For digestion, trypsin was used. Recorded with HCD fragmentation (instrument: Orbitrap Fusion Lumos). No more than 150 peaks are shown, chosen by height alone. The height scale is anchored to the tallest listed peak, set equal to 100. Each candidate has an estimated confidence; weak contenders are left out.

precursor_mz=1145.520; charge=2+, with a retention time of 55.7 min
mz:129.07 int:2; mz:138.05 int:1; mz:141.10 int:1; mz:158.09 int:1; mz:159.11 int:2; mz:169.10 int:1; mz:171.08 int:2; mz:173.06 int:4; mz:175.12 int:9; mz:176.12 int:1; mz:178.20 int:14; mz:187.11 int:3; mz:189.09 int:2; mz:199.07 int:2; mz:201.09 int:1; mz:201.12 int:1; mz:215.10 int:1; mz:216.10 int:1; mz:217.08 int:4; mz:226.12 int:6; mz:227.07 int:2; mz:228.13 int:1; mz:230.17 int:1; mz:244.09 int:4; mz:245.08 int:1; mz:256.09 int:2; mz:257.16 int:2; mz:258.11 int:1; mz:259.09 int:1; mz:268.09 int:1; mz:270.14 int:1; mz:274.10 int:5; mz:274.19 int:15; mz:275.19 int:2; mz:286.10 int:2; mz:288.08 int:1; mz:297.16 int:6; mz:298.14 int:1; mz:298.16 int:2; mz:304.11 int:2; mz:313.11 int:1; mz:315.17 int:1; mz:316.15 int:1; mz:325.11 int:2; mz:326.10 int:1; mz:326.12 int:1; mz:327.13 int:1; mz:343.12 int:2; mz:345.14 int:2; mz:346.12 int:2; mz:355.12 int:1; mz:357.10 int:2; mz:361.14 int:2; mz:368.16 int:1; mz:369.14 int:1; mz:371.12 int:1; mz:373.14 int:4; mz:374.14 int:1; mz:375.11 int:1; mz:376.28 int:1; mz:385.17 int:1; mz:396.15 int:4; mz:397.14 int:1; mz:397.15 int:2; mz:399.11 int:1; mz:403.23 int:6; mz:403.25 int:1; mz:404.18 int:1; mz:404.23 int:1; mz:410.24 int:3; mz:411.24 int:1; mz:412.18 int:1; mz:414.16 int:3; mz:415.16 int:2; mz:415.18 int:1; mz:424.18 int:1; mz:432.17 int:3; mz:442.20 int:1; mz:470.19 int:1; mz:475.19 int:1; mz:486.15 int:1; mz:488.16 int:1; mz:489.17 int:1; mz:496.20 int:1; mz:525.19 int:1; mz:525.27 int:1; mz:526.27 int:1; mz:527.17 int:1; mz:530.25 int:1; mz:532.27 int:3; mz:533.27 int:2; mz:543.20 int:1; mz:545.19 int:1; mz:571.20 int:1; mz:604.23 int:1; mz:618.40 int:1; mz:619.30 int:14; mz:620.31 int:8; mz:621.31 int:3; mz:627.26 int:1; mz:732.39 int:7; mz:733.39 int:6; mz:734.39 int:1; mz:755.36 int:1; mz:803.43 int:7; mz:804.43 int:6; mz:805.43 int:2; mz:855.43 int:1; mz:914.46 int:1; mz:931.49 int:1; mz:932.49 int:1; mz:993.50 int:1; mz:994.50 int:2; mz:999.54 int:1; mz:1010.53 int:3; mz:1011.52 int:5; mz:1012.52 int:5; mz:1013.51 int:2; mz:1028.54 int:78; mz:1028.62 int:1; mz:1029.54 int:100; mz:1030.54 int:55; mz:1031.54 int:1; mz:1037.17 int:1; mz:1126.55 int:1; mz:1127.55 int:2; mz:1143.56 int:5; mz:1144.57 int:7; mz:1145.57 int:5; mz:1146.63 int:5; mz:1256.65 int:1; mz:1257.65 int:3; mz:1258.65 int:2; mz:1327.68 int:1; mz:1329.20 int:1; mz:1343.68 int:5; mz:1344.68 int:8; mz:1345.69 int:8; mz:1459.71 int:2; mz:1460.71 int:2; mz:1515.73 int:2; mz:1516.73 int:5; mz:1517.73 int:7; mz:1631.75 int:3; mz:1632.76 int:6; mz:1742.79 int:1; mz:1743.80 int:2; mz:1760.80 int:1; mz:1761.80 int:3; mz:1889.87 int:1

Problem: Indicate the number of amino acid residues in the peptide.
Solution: 22 residues.

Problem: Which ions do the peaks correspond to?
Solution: 158.09 = y1-NH3, 159.11 = a2, 169.10 = b2-H2O, 175.12 = y1, 176.12 = y1 isotope, 187.11 = b2, 244.09 = internal DGA, 256.09 = internal TDG-H2O, 257.16 = y2-NH3, 258.11 = internal GAE, 270.14 = b3-H2O, 274.10 = internal TDG, 274.19 = y2, 275.19 = y2 isotope, 286.10 = internal STD-H2O, 288.08 = internal DGD, 297.16 = internal PQA, 298.14 = internal DSL-H2O, 298.16 = internal PQA isotope, 304.11 = internal STD, 316.15 = internal DSL, 345.14 = internal TDGA, 346.12 = internal SEE, 361.14 = internal STDG, 373.14 = internal DGAE, 374.14 = internal DGAE isotope, 375.11 = internal DGDS, 385.17 = b4-H2O, 403.23 = y3, 404.23 = y3 isotope, 410.24 = internal PQAL, 411.24 = internal PQAL isotope, 412.18 = internal DPQA, 442.20 = b5-H2O, 532.27 = y4, 533.27 = y4 isotope, 619.30 = y5, 620.31 = y5 isotope, 621.31 = y5 2nd isotope, 732.39 = y6, 733.39 = y6 isotope, 734.39 = y6 2nd isotope, 803.43 = y7, 804.43 = y7 isotope, 805.43 = y7 2nd isotope, 914.46 = y8-NH3, 931.49 = y8, 932.49 = y8 isotope, 1010.53 = y9-H2O, 1028.54 = y9, 1029.54 = y9 isotope, 1030.54 = y9 2nd isotope, 1031.54 = y9 3rd isotope, 1126.55 = y10-NH3, 1127.55 = y10-NH3 isotope, 1143.56 = y10, 1144.57 = y10 isotope, 1145.57 = y10 2nd isotope, 1256.65 = y11, 1343.68 = y12, 1344.68 = y12 isotope, 1345.69 = y12 2nd isotope, 1515.73 = y14

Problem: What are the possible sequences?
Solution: VSTDGAEDGDSLDPQALSEEVR
ID confidence: 99%

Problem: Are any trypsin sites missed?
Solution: No, none.